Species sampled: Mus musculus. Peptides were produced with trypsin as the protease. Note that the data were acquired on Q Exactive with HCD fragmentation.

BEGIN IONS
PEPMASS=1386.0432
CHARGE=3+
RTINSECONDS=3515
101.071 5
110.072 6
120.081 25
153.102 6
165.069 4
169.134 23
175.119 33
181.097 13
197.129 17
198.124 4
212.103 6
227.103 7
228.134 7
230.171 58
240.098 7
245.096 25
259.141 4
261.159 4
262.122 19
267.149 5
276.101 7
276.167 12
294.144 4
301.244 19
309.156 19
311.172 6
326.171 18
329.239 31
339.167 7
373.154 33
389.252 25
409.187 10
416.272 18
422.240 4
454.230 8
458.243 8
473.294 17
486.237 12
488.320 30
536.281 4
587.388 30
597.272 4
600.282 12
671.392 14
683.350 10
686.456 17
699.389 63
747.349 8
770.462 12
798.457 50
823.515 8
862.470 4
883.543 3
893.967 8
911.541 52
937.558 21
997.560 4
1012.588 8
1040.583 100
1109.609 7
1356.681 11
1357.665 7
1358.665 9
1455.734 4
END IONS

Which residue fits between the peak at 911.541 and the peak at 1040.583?
The gap equals 129.042 and corresponds to glutamate (E), which has a residue mass of 129.043.

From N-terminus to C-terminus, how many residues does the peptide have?
Residue count: 35.

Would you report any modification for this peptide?
Yes, a TMT 6/10/11-plex tag on the N-terminus, oxidation on M10 and carbamidomethylation on C25.

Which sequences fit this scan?
[TMT6plex]-VSGPEVLEPM[Oxidation]QLNFFLSNPVEQVSC[Carbamidomethyl]GDNHVVVLTR
Match probability: 99%

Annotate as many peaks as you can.
- 101.071: imm(Q)
- 110.072: imm(H)
- 120.081: imm(F)
- 169.134: int PV-CO
- 175.119: y1
- 197.129: int PV
- 212.103: int NP
- 227.103: int PE
- 228.134: int LN
- 230.171: whole tag
- 245.096: int PM[Oxidation]
- 259.141: y2-NH3
- 261.159: int FL
- 276.101: int M[Oxidation]Q
- 276.167: y2
- 301.244: a1
- 311.172: int NPV
- 326.171: int PEV
- 329.239: b1
- 373.154: int PM[Oxidation]Q
- 389.252: y3
- 409.187: int NFF
- 416.272: b2
- 454.230: int PVEQ
- 473.294: b3
- 486.237: int PM[Oxidation]QL
- 488.320: y4
- 587.388: y5
- 600.282: int PM[Oxidation]QLN
- 671.392: a5
- 686.456: y6
- 699.389: b5
- 747.349: int PM[Oxidation]QLNF
- 770.462: a6
- 798.457: b6
- 823.515: y7
- 883.543: a7
- 911.541: b7
- 937.558: y8
- 1012.588: a8
- 1040.583: b8
- 1109.609: y10
- 1356.681: y12
- 1455.734: y13

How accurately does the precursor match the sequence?
The m/z should be 1386.0397 in theory, so the error is +2.5 ppm.

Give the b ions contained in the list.
b1, b2, b3, b5, b6, b7 and b8.

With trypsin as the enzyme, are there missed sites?
Zero.